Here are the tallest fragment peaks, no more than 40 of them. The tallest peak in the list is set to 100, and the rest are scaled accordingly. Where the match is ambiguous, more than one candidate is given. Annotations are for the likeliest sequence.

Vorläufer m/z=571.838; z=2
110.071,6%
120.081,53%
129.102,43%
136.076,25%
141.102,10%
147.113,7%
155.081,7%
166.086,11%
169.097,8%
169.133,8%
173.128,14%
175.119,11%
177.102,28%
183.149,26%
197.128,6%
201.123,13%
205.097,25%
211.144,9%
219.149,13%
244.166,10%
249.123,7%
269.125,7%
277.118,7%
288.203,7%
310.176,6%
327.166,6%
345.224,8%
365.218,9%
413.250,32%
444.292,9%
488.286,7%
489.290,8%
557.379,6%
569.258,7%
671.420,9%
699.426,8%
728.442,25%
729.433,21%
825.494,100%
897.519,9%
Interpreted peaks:
175.119: y1 +R
288.203: y2 +I
345.224: y3 +G
444.292: y4 +V
557.379: y5 +L
671.420: y6 +N
728.442: y7 +G
825.494: y8 +P
413.250: y8++
205.097: b2 +GF
177.102: a2
155.081: internal PG
183.149: internal LP-CO
211.144: internal LP
269.125: internal PGN
120.081: Imm-F
Possible peptides:
1. GFLPGNLVGIR [0.99]
Monoisotopic mass: 1141.6608 Da
Backbone bonds with an ion: 9 of 10
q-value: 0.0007
Measured neutral mass: 1141.661 Da
Peptide ends: one end was not made by the enzyme
Order not shown by the fragments: G1-F2

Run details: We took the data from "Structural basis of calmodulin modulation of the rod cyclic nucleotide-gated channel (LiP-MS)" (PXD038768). Species sampled: Bos taurus. Recorded for this sample: material: rod outer segment membranes. The peptides result from digestion with trypsin. Fragment spectra were generated by HCD and measured on Orbitrap Exploris 480.